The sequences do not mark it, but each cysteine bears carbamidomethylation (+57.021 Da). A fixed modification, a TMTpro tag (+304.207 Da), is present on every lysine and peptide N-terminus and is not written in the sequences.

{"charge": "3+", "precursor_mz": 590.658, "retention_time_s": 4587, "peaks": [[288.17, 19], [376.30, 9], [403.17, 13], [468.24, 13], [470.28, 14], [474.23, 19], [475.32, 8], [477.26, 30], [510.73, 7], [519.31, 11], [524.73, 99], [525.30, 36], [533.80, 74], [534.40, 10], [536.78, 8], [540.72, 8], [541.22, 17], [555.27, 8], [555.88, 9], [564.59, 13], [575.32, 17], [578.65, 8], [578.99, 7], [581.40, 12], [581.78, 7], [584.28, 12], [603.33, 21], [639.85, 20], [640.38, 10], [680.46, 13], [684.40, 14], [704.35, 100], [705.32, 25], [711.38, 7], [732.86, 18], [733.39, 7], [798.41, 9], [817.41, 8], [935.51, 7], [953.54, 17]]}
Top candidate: YLVGDTITEADIR (99%)
Modified residues: only the fixed ones; Chemical formula: C72[13C]7H129N17[15N]2O26; Calculated mass: 1768.9532 Da; Cleavages seen: 10 of 12; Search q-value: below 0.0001; Observed mass: 1768.952 Da
Peaks accounted for:
y2: 288.17
y3: 403.17
b1: 468.24
y4: 474.23
b6^2+: 477.26
b7-H2O^2+: 524.73
b7^2+: 533.80
y10-H2O^2+: 536.78
b8-H2O^2+: 575.32
b2: 581.40
b8^2+: 584.28
y5: 603.33
b9-H2O^2+: 639.85
b3: 680.46
b10^2+: 684.40
y6: 704.35
y6 13C: 705.32
b11-H2O^2+: 732.86
b12^2+: 798.41
y7: 817.41
b6-H2O: 935.51
b6: 953.54

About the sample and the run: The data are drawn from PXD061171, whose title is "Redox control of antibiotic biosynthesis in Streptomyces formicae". Organism: Streptomyces formicae. Sample details: material: whole-cell biomass; medium: SFM agar; time: 5 days growth. Proteolytic enzyme: trypsin. Precursors were fragmented using CID; instrument: Orbitrap Eclipse. MS2 resolution: low (0.5 m/z tolerance).